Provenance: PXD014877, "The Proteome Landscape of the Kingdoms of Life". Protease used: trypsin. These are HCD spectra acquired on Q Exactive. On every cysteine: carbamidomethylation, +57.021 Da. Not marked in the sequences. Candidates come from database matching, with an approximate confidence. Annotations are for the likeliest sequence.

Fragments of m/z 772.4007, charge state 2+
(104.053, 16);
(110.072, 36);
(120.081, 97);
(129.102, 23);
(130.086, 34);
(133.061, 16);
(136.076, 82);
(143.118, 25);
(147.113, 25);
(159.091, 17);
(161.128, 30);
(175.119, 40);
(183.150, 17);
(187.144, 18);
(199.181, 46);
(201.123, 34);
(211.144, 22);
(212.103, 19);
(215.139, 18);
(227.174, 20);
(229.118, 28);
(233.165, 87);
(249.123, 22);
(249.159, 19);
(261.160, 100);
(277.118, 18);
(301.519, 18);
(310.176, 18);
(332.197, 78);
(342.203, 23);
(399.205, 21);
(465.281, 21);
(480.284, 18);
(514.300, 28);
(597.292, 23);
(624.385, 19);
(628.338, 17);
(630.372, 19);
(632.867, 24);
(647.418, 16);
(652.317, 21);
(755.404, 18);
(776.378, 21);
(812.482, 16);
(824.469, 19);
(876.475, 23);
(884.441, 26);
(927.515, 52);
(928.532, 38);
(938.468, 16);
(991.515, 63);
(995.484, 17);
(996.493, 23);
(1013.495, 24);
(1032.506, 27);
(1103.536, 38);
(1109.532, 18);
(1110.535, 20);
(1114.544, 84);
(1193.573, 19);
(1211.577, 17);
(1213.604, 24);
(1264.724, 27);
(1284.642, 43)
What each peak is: M immonium = 104.053, y1 = 175.119, a2 = 201.123, b2 = 229.118, b3 = 342.203, y4 = 514.300, y6 = 776.378, y8 = 1032.506, y9 = 1103.536, b10-NH3 = 1110.535
Shortlist:
1. LDLVAQQMMPEIR [0.99]
Modified residues: none
Theoretical neutral mass: 1542.7898 Da
Precursor error: -1.9 ppm
Intensity explained: 14%
Bond coverage: 7 of 12
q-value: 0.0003
Residues whose order the peaks leave open: L1-D2, P10-I12